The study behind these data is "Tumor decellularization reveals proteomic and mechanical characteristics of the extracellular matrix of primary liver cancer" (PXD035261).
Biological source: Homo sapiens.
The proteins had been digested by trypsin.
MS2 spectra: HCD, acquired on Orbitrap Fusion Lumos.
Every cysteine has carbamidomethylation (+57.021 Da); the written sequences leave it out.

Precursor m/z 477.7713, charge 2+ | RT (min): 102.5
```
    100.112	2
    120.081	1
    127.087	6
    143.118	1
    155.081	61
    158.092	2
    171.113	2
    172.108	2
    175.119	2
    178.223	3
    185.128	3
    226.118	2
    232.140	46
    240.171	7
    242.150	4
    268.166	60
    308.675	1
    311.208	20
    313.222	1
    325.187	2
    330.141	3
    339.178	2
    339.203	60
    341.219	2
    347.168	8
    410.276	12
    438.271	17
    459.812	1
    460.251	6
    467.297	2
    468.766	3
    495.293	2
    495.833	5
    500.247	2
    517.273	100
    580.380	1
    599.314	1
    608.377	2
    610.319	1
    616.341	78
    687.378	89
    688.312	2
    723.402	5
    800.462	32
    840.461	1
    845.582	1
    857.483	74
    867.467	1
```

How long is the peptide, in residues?
Peptide length = 10 residues.

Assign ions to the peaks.
y5: 517.273
y7: 687.378
y6: 616.341
y9: 857.483
b2: 155.081
b4: 339.203
b3: 268.166
y2: 232.140
y8: 800.462
a4: 311.208
b5: 438.271
a5: 410.276
y3: 347.168
a3: 240.171
a2: 127.087
y4: 460.251
b8: 723.402
internal GLA: 242.150
p-H2O^2+: 468.766
internal LA: 185.128
y3-NH3: 330.141
b6: 495.293
a6: 467.297
y1: 175.119
internal GL: 171.113
b7: 608.377
y5-NH3: 500.247
internal GLAV: 341.219
y1-NH3: 158.092
a7: 580.380
y9-NH3: 840.461
y6-NH3: 599.314
y6^2+: 308.675
internal GL-CO: 143.118

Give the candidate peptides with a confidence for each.
PGLAVGLDGR
Assignment confidence: firm

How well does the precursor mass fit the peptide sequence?
Using the theoretical m/z of 477.7720, one obtains an error of -1.4 ppm.

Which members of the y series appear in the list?
y1, y2, y3, y4, y5, y6, y7, y8 and y9.